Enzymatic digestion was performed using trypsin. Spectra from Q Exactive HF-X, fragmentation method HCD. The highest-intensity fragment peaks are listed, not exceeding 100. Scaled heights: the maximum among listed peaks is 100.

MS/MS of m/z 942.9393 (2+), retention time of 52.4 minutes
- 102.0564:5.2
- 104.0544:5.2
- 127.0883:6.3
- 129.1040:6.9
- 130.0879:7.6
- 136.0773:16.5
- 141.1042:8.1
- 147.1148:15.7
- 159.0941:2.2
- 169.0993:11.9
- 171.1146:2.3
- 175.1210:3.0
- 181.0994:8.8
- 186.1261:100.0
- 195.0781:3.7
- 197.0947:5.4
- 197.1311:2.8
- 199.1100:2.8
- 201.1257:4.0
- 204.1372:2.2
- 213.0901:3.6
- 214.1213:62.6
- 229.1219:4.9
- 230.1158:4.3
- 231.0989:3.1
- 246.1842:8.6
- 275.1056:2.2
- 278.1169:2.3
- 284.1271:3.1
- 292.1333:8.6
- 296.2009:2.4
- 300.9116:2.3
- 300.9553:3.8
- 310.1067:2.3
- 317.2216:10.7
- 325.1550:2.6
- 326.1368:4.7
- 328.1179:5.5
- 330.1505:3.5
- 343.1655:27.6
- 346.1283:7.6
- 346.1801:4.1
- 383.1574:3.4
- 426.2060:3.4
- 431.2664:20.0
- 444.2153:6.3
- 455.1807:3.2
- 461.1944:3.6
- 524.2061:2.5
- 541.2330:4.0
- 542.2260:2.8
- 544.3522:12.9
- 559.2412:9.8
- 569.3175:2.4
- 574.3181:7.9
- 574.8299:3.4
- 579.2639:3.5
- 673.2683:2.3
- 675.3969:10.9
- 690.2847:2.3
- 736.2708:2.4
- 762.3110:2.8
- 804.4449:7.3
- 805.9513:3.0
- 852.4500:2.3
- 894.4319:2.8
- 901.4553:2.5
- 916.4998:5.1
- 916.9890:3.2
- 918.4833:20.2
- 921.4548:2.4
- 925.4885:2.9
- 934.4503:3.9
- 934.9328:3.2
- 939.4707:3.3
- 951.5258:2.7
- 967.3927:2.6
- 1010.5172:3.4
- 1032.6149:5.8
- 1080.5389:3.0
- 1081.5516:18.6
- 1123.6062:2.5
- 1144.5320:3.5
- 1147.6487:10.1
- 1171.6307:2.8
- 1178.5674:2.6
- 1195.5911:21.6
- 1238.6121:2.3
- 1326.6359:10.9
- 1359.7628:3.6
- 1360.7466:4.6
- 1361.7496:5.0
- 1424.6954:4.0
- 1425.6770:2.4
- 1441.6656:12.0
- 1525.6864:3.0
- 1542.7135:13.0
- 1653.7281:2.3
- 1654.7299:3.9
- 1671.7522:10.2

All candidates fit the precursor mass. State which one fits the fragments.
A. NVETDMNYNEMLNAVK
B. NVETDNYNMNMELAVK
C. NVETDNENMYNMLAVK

Result: A, NVETDMNYNEMLNAVK. Counting the matched b and y ions gives 19 for A, 12 for B and 13 for C.

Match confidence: firm, 99%
Peak labels: 147.1148 -> y1, 246.1842 -> y2, 317.2216 -> y3, 431.2664 -> y4, 544.3522 -> y5, 675.3969 -> y6, 804.4449 -> y7, 918.4833 -> y8, 1081.5516 -> y9, 1195.5911 -> y10, 1326.6359 -> y11, 1441.6656 -> y12, 1542.7135 -> y13, 1671.7522 -> y14, 214.1213 -> b2, 343.1655 -> b3, 444.2153 -> b4, 559.2412 -> b5, 690.2847 -> b6, 967.3927 -> b8, 129.1040 -> y1-H2O, 130.0879 -> y1-NH3, 901.4553 -> y8-NH3, 1178.5674 -> y10-NH3, 1525.6864 -> y13-NH3, 1654.7299 -> y14-NH3, 197.0947 -> b2-NH3, 325.1550 -> b3-H2O, 326.1368 -> b3-NH3, 426.2060 -> b4-H2O, 541.2330 -> b5-H2O, 186.1261 -> a2, 171.1146 -> internal-AV, 201.1257 -> internal-VE-CO, 213.0901 -> internal-ET-H2O, 229.1219 -> internal-VE, 231.0989 -> internal-ET, 278.1169 -> internal-NY, 328.1179 -> internal-ETD-H2O, 346.1283 -> internal-ETD, 102.0564 -> immonium E, 104.0544 -> immonium M, 136.0773 -> immonium Y
Looks chimeric with: TPMMWDIAHEVGQNAGK/2 at m/z 942.95, with 199.1100 -> b2, 204.1372 -> y2, 330.1505 -> b3, 461.1944 -> b4, 939.4707 -> y9, 1010.5172 -> y10, 1123.6062 -> y11